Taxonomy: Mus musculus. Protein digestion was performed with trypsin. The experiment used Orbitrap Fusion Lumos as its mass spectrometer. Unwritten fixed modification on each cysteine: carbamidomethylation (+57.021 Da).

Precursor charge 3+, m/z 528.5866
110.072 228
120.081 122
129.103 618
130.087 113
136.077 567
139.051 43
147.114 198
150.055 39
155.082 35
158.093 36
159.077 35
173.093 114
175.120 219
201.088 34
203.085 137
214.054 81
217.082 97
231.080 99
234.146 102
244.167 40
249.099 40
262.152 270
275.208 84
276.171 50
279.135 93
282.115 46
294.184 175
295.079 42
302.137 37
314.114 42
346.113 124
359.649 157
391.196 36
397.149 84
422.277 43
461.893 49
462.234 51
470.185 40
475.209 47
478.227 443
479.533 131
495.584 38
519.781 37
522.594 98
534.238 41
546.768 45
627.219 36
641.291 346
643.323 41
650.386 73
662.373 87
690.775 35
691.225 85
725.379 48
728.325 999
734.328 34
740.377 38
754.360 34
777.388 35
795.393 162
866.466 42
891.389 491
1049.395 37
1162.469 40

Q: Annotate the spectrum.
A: 147.114: y1 +K; 275.208: y2 +K; 422.277: y3 +F; 650.386: y5 +DL; 866.466: y7 +SE; 461.893: y11(3+); 201.088: b2 +AE; 475.209: b4 +HH; 302.137: b5(2+) +Q; 359.649: b6(2+) +D; 1049.395: b9 +SED; 1162.469: b10 +L; 129.103: y1-H2O; 130.087: y1-NH3; 546.768: y9-NH3(2+); 173.093: a2; 110.072: imm H; 120.081: imm F

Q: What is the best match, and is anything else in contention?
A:
1. AEHHQDSEDLFKK, secure, 99%